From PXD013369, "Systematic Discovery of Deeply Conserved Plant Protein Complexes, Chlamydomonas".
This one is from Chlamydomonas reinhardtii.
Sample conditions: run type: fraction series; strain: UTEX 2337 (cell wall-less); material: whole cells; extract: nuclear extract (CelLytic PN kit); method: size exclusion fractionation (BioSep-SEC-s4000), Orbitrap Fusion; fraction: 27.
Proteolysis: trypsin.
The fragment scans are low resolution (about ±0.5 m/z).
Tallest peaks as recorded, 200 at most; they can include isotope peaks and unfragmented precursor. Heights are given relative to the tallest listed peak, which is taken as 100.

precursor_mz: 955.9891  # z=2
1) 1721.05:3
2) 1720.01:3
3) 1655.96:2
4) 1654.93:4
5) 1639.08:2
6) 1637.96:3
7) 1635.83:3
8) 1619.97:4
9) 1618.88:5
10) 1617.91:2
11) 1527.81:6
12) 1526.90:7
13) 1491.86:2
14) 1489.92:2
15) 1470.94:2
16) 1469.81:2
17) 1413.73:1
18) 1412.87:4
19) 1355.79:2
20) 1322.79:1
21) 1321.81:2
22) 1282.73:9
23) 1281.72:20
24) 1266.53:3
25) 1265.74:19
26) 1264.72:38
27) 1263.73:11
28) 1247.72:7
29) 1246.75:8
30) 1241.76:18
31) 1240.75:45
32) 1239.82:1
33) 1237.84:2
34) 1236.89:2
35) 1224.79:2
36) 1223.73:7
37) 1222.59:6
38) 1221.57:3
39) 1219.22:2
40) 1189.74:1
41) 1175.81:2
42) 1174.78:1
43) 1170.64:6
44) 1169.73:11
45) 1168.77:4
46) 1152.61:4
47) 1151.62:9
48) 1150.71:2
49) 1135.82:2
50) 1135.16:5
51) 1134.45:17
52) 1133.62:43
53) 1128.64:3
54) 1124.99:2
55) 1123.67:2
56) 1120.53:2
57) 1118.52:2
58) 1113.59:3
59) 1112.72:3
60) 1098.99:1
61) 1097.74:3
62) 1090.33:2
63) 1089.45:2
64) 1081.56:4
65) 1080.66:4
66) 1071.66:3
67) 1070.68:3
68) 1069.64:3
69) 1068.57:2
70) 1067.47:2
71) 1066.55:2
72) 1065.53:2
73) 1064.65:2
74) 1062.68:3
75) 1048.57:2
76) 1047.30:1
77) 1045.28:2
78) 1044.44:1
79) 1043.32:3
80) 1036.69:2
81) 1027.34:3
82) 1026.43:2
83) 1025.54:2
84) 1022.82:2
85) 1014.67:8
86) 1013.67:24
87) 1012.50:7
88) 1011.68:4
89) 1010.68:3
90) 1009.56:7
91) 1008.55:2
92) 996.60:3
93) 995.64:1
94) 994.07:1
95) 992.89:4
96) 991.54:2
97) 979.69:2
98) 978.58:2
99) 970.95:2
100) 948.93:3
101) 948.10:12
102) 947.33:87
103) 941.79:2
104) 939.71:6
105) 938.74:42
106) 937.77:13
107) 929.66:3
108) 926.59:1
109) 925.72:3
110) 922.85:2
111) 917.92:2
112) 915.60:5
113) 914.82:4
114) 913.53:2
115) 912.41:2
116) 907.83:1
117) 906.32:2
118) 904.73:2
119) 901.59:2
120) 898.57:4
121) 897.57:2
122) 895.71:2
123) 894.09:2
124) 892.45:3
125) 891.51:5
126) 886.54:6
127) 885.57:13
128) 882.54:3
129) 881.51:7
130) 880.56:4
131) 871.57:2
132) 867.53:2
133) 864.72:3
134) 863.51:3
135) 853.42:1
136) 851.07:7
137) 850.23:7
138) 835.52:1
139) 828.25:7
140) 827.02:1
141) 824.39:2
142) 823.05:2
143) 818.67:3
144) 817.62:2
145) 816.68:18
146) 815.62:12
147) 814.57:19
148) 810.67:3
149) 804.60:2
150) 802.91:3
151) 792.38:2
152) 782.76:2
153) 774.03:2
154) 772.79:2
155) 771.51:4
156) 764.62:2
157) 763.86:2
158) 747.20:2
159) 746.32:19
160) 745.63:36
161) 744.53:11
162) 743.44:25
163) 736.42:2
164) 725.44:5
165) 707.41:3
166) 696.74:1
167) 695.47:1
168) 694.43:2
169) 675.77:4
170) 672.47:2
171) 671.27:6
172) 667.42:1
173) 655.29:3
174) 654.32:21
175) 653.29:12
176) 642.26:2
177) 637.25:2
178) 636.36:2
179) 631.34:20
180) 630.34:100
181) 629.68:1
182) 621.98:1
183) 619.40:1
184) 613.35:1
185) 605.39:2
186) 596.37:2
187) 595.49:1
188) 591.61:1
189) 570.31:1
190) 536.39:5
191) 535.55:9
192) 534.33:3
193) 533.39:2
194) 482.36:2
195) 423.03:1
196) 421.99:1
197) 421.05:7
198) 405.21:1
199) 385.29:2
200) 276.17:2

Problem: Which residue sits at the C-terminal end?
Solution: Arginine, R.

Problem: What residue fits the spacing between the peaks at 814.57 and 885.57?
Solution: A residue mass of 71.04, that of alanine (A), matches the observed gap of 71.00.

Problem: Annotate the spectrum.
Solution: y2 276.17; y5 630.34; y5 13C 631.34; b7-H2O 653.29; b7-NH3 654.32; b7-NH3 13C 655.29; y6 743.44; y6 13C 744.53; y7 814.57; y7 13C 815.62; b10-H2O 880.56; b10-NH3 881.51; b10-NH3 13C 882.54; y8 885.57; y8 13C 886.54; b10 898.57; precursor-H2O^2+ 947.33; y9-NH3 996.60; b11-NH3 1009.56; b11-NH3 13C 1010.68; y9 1013.67; y9 13C 1014.67; a12 1069.64; b12-NH3 1080.66; b12 1097.74; y10 1112.72; y10 13C 1113.59; b13-NH3 1151.62; b13 1168.77; y11 1169.73; y11 13C 1170.64; y12-NH3 1223.73; y12-NH3 13C 1224.79; y12 1240.75; y12 13C 1241.76; b14-H2O 1263.73; b14-NH3 1264.72; b14-NH3 13C 1265.74; b14 1281.72; b14 13C 1282.73; y14 1412.87; y14 13C 1413.73; y16 1526.90; y16 13C 1527.81; b17-NH3 1618.88; b17-NH3 13C 1619.97; b17 1635.83; y17-NH3 1637.96; y17-NH3 13C 1639.08; y17 1654.93; y17 13C 1655.96

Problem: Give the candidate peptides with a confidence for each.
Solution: QKQGGGDAGVQAALPQETR (0.99)

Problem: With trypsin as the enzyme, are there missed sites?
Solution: 1 (after K2).